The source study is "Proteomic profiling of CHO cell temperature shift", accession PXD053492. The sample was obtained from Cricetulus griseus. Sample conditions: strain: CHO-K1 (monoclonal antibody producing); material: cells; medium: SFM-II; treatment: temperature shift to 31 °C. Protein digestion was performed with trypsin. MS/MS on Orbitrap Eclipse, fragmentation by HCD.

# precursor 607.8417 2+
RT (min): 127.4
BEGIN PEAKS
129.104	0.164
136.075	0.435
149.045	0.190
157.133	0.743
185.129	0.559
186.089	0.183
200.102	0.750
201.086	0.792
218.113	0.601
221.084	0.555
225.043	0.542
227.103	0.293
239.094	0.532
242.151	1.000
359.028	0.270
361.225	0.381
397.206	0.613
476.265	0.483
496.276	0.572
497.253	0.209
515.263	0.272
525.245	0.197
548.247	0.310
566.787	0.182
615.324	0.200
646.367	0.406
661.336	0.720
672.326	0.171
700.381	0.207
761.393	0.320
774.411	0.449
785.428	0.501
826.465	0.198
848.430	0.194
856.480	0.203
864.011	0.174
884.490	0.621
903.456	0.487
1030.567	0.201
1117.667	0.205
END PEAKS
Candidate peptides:
1) ALGFPEGLVIQA: 0.99
Mods: none; Chemical formula: C57H91N13O16; Mass error: -1.5 ppm; Cleavages seen: 8 of 11; From protein: UV excision repair protein RAD23 (Rad23b, A0A8C2LWD6); Species: Cricetulus griseus; Measured neutral mass: 1213.669 Da; Residues whose order the peaks leave open: A1-L2, P5-E6, Q11-A12
Peak annotations: 157.133 is a2, 185.129 is b2, 200.102 is y2-18, 201.086 is y2-17, 218.113 is y2, 242.151 is b3, 397.206 is internal-PEGL, 496.276 is internal-PEGLV, 615.324 is b6, 672.326 is b7, 785.428 is b8, 826.465 is y8, 884.490 is b9, 1030.567 is y10